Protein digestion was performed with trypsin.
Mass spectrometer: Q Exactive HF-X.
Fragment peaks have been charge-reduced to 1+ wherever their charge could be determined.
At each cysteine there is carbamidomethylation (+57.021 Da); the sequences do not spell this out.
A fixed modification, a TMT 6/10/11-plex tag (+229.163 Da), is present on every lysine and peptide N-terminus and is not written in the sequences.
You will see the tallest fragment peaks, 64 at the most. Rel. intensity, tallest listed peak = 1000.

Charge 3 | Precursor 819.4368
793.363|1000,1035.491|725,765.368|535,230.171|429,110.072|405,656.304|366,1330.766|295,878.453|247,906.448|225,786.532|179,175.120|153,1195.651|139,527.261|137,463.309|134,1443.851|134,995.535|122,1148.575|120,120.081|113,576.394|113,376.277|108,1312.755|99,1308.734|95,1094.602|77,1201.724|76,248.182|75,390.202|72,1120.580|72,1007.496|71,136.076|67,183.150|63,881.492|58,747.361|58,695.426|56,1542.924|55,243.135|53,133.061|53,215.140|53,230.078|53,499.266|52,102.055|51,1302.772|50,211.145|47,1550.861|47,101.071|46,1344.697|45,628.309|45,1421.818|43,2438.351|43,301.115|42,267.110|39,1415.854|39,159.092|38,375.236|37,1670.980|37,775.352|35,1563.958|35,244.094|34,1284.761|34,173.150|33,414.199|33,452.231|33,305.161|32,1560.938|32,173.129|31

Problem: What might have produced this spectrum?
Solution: CHEHIEILTVNGELLFFR - very strong, 99%

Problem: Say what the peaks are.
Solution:
- imm. E, 102.055
- imm. H, 110.072
- imm. F, 120.081
- y1, 175.120
- internal LT, 215.140
- cleaved tag, 230.171
- internal IE, 243.135
- internal HE, 267.110
- internal NGE, 301.115
- y2-NH3, 305.161
- b1, 390.202
- internal NGEL, 414.199
- y3-NH3, 452.231
- a2, 499.266
- b2, 527.261
- a3, 628.309
- b3, 656.304
- y5, 695.426
- a4, 765.368
- b4-H2O, 775.352
- b4, 793.363
- a5, 878.453
- y7, 881.492
- b5, 906.448
- y8, 995.535
- a6, 1007.496
- b6, 1035.491
- y9, 1094.602
- a7, 1120.580
- b7, 1148.575
- y10, 1195.651
- y11, 1308.734
- b9-H2O, 1344.697
- y12, 1421.818
- y13, 1550.861

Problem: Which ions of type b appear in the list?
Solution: b1, b2, b3, b4, b5, b6 and b7.

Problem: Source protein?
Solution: Malignant T-cell-amplified sequence 1 (MCTS1, Q9ULC4), residues 55 to 72.

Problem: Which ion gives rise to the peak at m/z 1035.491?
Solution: The signal at m/z 1035.491 is annotated b6: the first 6 residues (CHEHIE), charge 1+.